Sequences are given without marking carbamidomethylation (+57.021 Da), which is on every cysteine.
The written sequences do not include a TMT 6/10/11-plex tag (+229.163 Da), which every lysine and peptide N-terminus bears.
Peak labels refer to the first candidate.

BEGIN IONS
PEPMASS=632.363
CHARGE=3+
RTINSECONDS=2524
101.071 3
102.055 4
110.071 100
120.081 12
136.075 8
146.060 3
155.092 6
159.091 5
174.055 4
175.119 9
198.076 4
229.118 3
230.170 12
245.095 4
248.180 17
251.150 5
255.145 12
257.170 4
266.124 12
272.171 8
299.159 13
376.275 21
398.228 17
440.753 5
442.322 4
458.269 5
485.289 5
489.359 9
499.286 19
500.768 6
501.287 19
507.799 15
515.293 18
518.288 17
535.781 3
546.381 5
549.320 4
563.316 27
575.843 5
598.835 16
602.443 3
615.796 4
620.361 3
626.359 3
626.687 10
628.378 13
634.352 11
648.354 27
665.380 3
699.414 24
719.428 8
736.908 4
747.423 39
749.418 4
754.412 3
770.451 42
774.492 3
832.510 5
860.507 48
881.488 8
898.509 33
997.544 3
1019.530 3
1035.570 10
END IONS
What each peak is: 175.12: y1 +R, 272.17: y2 +P, 458.27: y4 +SV, 515.29: y5 +G, 628.38: y6 +L, 699.41: y7 +A, 770.45: y8 +A, 898.51: y9 +Q, 1035.57: y10 +H, 518.29: y10++, 501.29: b3 +GVD, 648.35: b4 +F, 747.42: b5 +V, 860.51: b6 +L, 499.29: b7++ +H, 563.32: b8++ +Q, 598.84: b9++ +A, 634.35: b10++ +A, 255.15: y2-NH3, 881.49: y9-NH3, 440.75: y9-H2O++, 754.41: b13-NH3++, 620.36: a4, 719.43: a5, 832.51: a6, 626.36: precursor-H2O+++, 626.69: precursor-NH3+++, 251.15: int. LH, 266.12: int. HQ, 101.07: Imm-Q, 110.07: Imm-H, 120.08: Imm-F, 230.17: cleaved tag
Putative peptide: GVDFVLHQAALGSVPR
Est. probability: 99%
Alternatives: none found
Modifications: only the fixed ones | Elemental formula: C83[13C]4H140N23[15N]O23 | Intensity explained: 75% | Cleavages seen: 12 of 15 | Neutral mass: 1894.067 Da

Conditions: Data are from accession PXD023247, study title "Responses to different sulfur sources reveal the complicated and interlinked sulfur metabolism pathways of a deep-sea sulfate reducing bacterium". Source organism: Oceanidesulfovibrio marinus. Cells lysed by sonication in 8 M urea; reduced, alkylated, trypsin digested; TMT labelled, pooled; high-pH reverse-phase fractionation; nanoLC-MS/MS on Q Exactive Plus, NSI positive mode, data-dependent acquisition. Conditions of this sample: run type: fraction series; strain: CS1; material: cells. Proteins were proteolysed with trypsin. Measured on Q Exactive Plus (HCD).